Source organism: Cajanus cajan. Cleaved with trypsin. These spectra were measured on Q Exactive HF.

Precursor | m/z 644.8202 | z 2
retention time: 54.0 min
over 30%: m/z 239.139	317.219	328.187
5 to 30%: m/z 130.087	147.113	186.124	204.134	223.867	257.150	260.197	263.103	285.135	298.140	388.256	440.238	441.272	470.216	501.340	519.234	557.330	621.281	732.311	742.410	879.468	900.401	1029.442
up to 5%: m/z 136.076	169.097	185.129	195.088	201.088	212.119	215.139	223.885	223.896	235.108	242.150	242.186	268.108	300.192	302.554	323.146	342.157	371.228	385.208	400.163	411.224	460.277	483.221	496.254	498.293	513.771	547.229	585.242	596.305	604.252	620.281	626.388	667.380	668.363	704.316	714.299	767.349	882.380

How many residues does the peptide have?
11 residues long.

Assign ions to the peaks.
147.113 is y_1+ +K | 260.197 is y_2+ +L | 460.277 is y_4+ +AE | 557.330 is y_5+ +P | 742.410 is y_7+ +GQ | 879.468 is y_8+ +H | 440.238 is y_8++ | 513.771 is y_9++ +F | 263.103 is b_2+ +FD | 547.229 is b_4+ +FH | 604.252 is b_5+ +G | 732.311 is b_6+ +Q | 900.401 is b_8+ +PA | 1029.442 is b_9+ +E | 130.087 is y_1-NH3+ | 242.186 is y_2-H2O+ | 371.228 is y_3-H2O+ | 667.380 is y_6-H2O+ | 668.363 is y_6-NH3+ | 714.299 is b_6-H2O+ | 235.108 is a_2+ | 519.234 is a_4+ | 704.316 is a_6+ | 298.140 is internal-PAE | 323.146 is internal-HGQ | 342.157 is internal-FHG | 400.163 is internal-DFH | 411.224 is internal-PAEL | 470.216 is internal-FHGQ

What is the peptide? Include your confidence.
FDFHGQPAELK [confident, 99%]